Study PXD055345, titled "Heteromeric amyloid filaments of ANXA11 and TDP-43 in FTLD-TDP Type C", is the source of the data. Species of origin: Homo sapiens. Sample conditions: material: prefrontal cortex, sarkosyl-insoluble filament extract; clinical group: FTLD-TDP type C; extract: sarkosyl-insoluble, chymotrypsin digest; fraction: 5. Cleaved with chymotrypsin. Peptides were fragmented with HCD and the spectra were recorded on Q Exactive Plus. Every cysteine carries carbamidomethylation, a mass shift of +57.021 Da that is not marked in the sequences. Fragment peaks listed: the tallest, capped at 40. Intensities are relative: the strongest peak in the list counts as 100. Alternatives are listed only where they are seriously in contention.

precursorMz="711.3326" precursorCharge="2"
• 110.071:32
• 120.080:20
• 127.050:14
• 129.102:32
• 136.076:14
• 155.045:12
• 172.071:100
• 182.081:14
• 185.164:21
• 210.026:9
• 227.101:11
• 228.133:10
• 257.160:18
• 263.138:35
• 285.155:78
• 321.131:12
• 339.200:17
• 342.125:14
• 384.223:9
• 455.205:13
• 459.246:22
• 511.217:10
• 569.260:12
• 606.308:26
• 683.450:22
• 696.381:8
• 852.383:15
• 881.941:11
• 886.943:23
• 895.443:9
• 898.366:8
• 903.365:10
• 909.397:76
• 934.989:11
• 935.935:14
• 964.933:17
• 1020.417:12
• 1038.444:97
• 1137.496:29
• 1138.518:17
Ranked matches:
#1 GNLVEGMDFHRF - 99%
Elemental formula: C63H92N18O18S; Monoisotopic mass: 1420.6558 Da; Mass error: -3.6 ppm; Intensity explained: 59%; Observed mass: 1420.651 Da; Stretches of unproven order: G1-N2, M7-D8, H10-F12
Explained peaks:
• 110.071:32 [immonium H]
• 120.080:20 [immonium F]
• 127.050:14 [unknown]
• 129.102:32 [unknown]
• 136.076:14 [unknown]
• 155.045:12 [b2-NH3]
• 172.071:100 [b2]
• 182.081:14 [unknown]
• 185.164:21 [unknown]
• 210.026:9 [unknown]
• 227.101:11 [unknown]
• 228.133:10 [NL internal]
• 257.160:18 [a3]
• 263.138:35 [unknown]
• 285.155:78 [b3]
• 321.131:12 [unknown]
• 339.200:17 [unknown]
• 342.125:14 [unknown]
• 384.223:9 [b4]
• 455.205:13 [y7++]
• 459.246:22 [y3]
• 511.217:10 [y8-NH3++]
• 569.260:12 [y9++]
• 606.308:26 [y4]
• 683.450:22 [unknown]
• 696.381:8 [unknown]
• 852.383:15 [y6]
• 881.941:11 [unknown]
• 886.943:23 [unknown]
• 895.443:9 [unknown]
• 898.366:8 [unknown]
• 903.365:10 [unknown]
• 909.397:76 [y7]
• 934.989:11 [unknown]
• 935.935:14 [unknown]
• 964.933:17 [unknown]
• 1020.417:12 [unknown]
• 1038.444:97 [y8]
• 1137.496:29 [unknown]
• 1138.518:17 [unknown]